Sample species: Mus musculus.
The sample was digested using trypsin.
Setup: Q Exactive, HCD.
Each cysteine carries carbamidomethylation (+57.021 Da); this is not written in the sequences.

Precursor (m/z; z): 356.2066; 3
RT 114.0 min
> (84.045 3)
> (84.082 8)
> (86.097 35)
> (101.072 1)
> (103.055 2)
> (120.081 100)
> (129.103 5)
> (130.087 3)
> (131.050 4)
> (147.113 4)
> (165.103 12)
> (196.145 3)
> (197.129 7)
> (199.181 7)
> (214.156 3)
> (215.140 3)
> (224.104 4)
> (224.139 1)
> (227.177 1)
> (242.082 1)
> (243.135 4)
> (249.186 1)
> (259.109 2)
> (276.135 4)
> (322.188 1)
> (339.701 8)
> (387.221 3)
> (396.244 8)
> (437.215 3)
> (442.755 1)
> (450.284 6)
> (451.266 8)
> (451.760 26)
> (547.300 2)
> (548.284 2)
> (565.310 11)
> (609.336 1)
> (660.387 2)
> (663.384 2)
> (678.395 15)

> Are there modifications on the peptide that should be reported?
No, none.

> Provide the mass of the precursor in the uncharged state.
Neutral mass: 1065.598 Da; formula: (m/z − 1.00728) × 3.

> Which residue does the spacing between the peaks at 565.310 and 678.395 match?
Difference 113.085, in line with leucine or isoleucine (L/I) (residue mass 113.084).

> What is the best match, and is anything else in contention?
FQLLDRFK
P(correct): 99%

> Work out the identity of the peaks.
147.113 [y1+], 450.284 [y3+], 565.310 [y4+], 678.395 [y5+], 339.701 [y5++], 396.244 [y6++], 276.135 [b2+], 387.221 [b6++], 129.103 [y1-H2O+], 130.087 [y1-NH3+], 547.300 [y4-H2O+], 548.284 [y4-NH3+], 660.387 [y5-H2O+], 451.266 [y7-H2O++], 451.760 [y7-NH3++], 259.109 [b2-NH3+], 199.181 [int(LL-CO)], 227.177 [int(LL)], 84.045 [Imm-Q-NH3], 84.082 [Imm-K-NH3], 86.097 [Imm-L/I], 101.072 [Imm-Q], 120.081 [Imm-F]

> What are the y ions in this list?
y1, y3, y4, y5 and y6.

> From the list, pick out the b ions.
b2 and b6.

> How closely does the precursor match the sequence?
The calculated value is m/z 356.2063, and the resulting error is +0.8 ppm.